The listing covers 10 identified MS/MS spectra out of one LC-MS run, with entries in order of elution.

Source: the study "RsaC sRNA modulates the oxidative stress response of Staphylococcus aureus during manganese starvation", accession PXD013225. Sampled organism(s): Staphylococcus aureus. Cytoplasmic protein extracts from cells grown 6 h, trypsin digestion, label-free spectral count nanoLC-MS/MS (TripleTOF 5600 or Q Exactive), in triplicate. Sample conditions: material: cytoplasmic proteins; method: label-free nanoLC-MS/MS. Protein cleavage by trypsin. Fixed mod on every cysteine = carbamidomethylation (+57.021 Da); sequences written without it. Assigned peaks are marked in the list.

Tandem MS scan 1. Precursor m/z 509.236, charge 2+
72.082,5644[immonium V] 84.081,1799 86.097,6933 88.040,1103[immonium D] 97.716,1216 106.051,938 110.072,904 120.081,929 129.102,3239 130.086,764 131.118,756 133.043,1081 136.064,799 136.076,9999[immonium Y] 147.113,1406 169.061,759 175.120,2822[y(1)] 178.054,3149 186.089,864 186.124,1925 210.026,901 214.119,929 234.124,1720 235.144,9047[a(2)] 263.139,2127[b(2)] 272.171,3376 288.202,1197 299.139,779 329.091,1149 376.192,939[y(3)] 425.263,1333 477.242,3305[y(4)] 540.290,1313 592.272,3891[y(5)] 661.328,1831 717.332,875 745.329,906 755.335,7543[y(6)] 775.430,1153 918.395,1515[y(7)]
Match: VYYDTSNR (very strong)

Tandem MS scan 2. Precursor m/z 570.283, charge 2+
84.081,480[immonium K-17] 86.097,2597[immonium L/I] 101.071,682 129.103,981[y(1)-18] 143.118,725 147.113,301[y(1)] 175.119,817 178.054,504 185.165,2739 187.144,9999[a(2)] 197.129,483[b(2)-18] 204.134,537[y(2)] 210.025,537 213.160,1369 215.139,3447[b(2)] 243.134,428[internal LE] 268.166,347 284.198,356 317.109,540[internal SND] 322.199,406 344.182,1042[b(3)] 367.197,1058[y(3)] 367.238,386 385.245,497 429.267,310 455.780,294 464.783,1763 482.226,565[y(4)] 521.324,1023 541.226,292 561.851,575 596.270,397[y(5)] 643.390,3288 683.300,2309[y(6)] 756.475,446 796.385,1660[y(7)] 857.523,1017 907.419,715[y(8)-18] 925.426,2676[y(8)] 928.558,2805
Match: TLEISNDYGK (very strong)

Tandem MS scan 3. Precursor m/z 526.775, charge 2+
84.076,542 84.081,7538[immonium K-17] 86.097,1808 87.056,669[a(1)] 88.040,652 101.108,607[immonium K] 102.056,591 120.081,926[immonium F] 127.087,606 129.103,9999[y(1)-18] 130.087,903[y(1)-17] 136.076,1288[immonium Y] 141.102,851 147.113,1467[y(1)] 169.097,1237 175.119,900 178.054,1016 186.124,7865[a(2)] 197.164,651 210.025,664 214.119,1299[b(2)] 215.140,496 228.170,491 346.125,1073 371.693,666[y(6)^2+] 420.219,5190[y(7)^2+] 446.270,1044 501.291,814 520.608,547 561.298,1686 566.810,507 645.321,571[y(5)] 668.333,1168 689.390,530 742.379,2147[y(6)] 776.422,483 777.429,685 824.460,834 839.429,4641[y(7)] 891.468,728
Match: NVPPTYSFK (very strong)
Apparently also in the isolation window: KLTEDVNSKDTAVR/3 at m/z 525.95, with y(1) = 175.119, y(4) = 446.270, y(5) = 561.298, y(6) = 689.390, y(7) = 776.422

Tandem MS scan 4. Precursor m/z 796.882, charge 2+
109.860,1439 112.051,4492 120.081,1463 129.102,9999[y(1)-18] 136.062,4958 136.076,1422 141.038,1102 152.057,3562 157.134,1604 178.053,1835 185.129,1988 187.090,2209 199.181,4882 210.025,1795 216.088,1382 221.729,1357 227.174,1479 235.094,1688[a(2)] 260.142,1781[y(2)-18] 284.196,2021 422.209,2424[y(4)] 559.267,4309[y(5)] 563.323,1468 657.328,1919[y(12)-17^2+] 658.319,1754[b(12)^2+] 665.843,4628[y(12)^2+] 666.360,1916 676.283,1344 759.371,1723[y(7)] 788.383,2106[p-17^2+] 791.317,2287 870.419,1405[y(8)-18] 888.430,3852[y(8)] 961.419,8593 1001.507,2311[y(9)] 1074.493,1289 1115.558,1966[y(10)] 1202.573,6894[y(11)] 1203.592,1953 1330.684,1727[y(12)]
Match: MMKSNIETVHGSMK (very strong)

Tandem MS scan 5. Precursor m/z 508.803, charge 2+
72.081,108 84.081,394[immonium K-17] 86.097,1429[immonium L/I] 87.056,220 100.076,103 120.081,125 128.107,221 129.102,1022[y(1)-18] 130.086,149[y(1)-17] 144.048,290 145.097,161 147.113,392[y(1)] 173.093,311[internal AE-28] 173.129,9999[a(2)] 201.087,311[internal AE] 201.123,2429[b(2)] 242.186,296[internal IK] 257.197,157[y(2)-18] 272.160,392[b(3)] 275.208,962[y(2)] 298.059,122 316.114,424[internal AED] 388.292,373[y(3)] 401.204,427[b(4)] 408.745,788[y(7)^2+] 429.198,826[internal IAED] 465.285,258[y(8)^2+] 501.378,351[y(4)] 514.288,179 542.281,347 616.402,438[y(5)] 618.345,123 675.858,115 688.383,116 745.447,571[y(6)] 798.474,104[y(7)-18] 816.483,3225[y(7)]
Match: SIAEDIIKK (very strong)

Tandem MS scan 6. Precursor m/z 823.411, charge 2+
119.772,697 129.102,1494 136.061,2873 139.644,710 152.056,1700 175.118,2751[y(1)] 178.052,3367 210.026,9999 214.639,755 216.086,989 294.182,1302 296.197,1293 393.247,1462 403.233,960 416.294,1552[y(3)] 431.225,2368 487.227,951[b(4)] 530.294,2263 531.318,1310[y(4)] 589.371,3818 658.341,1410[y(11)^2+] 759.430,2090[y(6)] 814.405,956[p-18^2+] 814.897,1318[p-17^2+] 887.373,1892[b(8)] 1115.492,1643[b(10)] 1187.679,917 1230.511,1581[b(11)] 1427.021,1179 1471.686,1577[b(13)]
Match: SNERGEVDIDDLKR (strong)

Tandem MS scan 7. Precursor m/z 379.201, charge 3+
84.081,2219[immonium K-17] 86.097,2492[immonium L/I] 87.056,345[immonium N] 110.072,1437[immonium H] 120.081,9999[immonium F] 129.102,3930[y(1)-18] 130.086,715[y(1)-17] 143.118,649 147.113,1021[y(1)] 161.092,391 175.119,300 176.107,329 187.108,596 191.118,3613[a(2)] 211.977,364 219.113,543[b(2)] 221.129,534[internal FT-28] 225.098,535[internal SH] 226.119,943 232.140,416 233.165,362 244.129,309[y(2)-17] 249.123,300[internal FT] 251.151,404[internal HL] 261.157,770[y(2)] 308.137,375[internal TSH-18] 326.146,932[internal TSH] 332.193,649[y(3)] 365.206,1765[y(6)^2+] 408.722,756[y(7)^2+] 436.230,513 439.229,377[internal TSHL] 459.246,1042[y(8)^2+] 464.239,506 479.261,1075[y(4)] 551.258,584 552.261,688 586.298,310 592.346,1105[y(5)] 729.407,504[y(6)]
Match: AFTSHLFANK (very strong)

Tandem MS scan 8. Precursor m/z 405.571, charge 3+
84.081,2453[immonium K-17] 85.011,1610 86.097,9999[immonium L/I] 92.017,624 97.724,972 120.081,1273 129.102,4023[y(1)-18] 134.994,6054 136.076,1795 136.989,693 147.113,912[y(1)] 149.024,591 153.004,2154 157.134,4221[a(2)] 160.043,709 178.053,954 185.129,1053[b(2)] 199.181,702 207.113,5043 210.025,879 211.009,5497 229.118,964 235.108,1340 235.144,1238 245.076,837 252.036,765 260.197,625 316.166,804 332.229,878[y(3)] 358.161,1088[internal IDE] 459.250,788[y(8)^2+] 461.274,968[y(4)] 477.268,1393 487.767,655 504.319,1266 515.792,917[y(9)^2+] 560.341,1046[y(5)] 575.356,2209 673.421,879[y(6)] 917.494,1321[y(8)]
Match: ALIDELVEKGK (very strong)

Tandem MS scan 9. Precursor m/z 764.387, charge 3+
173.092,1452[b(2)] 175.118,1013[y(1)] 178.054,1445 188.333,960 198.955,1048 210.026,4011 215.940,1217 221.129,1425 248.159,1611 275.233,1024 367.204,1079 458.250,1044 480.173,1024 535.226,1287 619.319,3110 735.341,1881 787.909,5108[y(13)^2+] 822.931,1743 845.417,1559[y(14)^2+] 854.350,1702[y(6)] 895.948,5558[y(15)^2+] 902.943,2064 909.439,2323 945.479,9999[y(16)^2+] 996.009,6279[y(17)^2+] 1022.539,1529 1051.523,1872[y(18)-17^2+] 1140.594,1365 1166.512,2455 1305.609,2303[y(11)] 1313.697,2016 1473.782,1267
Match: TAQTVTDLRPAGIIFCENER (strong)

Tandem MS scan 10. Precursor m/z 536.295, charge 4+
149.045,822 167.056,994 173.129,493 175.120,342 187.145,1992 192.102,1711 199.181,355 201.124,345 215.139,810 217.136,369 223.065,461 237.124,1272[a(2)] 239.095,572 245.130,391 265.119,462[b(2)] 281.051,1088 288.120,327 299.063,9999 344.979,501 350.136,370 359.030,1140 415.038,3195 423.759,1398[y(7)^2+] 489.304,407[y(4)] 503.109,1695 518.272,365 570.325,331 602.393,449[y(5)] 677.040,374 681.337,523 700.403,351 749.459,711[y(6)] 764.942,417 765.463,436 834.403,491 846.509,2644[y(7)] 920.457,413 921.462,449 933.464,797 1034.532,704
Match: YTADYLADKGVVPFLKVDK (strong)